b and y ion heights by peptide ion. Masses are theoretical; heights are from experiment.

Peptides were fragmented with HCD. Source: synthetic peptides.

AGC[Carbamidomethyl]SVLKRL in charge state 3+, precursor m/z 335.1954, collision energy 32
129.066; 13 b2
132.102; 11 y1
265.195; 4 y4^2+
288.203; 16 y2
314.729; 6 y5^2+
358.245; 10 y6^2+
416.298; 64 y3
438.260; 12 y7^2+
466.771; 8 y8^2+
529.382; 87 y4
628.450; 44 y5
715.482; 100 y6

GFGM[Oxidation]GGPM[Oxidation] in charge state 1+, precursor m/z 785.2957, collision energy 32
166.053; 6 y1
262.119; 9 b3
263.106; 100 y2
320.127; 24 y3
377.149; 27 y4
523.197; 3 b6
524.184; 3 y5
581.206; 7 y6

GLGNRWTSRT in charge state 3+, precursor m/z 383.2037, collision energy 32
120.066; 1 y1
171.113; 4 b2
363.199; 5 y3
403.717; 1 y6^2+
460.738; 4 y7^2+
464.246; 7 y4
489.249; 100 y8^2+
650.326; 6 y5

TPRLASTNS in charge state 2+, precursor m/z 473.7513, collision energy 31
106.050; 29 y1
220.093; 26 y2
355.209; 45 b3
468.293; 32 b4
539.330; 97 b5
626.362; 100 b6
727.410; 95 b7
841.453; 32 b8

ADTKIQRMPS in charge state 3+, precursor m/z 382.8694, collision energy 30
106.050; 25 y1
187.071; 13 b2
203.103; 42 y2
334.143; 3 y3
407.233; 3 b7^2+
416.214; 3 b4
430.245; 33 y7^2+
480.768; 33 y8^2+
490.244; 17 y4
538.282; 22 y9^2+
618.303; 61 y5
731.387; 100 y6
859.482; 11 y7

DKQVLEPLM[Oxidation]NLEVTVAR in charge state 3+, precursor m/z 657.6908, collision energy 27
175.119; 5 y1
244.129; 7 b2
246.156; 9 y2
273.174; 1 y5^2+
345.224; 9 y3
357.195; 2 b6^2+
372.188; 7 b3
394.237; 2 y7^2+
405.721; 12 b7^2+
446.272; 35 y4
451.259; 1 y8^2+
462.263; 3 b8^2+
471.256; 19 b4
524.776; 11 y9^2+
535.781; 9 b9^2+
545.341; 53 y5
581.318; 3 y10^2+
584.340; 31 b5
592.803; 9 b10^2+
629.845; 82 y11^2+
649.345; 17 b11^2+
674.383; 100 y6
694.366; 13 y12^2+
713.383; 50 b6
713.866; 3 b12^2+
750.908; 2 y13^2+
787.467; 12 y7
810.436; 2 b7
901.510; 24 y8
923.520; 12 b8
1048.546; 10 y9
1070.555; 4 b9
1184.598; 5 b10
1258.682; 1 y11

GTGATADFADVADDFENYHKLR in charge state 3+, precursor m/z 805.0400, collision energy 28
159.076; 16 b2
175.119; 17 y1
216.098; 10 b3
287.135; 20 b4
288.203; 13 y2
388.183; 11 b5
415.735; 5 y6^2+
416.298; 17 y3
459.220; 4 b6
553.357; 20 y4
553.791; 10 y8^2+
574.247; 4 b7
611.304; 13 y9^2+
668.818; 8 y10^2+
704.336; 32 y11^2+
716.420; 6 y5
721.315; 4 b8
753.870; 38 y12^2+
811.384; 41 y13^2+
830.463; 17 y6
846.902; 65 y14^2+
920.437; 69 y15^2+
959.506; 15 y7
977.950; 100 y16^2+
1013.469; 87 y17^2+
1063.993; 92 y18^2+
1099.511; 14 y19^2+
1106.574; 21 y8
1128.022; 34 y20^2+
1221.601; 19 y9
1336.628; 24 y10
1407.665; 46 y11
1506.734; 10 y12
1621.760; 8 y13
1692.798; 4 y14
1839.866; 3 y15

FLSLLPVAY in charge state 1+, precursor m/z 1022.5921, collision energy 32
182.081; 4 y1
253.118; 17 y2
261.160; 27 b2
348.192; 54 b3
352.187; 5 y3
449.239; 100 y4
461.276; 32 b4
562.324; 12 y5
574.360; 8 b5
671.413; 3 b6
770.481; 1 b7

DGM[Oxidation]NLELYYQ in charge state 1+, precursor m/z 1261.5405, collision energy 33
147.076; 29 y1
173.056; 3 b2
310.140; 76 y2
320.091; 54 b3
434.134; 66 b4
473.203; 10 y3
547.218; 100 b5
586.287; 4 y4
676.261; 53 b6
789.345; 27 b7
952.408; 10 b8
1115.471; 2 b9

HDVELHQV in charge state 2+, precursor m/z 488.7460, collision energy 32
118.086; 3 y1
246.145; 19 y2
253.093; 70 b2
366.177; 54 b6^2+
383.204; 27 y3
430.206; 52 b7^2+
481.204; 49 b4
496.288; 11 y4
594.288; 100 b5
625.330; 7 y5
724.399; 12 y6
731.347; 38 b6
839.426; 16 y7

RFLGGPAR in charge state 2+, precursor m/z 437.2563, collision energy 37
175.119; 80 y1
229.130; 5 y5^2+
237.645; 2 b4^2+
246.156; 1 y2
266.156; 3 b5^2+
304.177; 5 b2
314.682; 1 b6^2+
343.209; 4 y3
400.230; 9 y4
417.261; 5 b3
457.252; 40 y5
474.282; 10 b4
531.304; 100 b5
570.336; 47 y6
628.357; 7 b6
699.394; 17 b7
717.404; 50 y7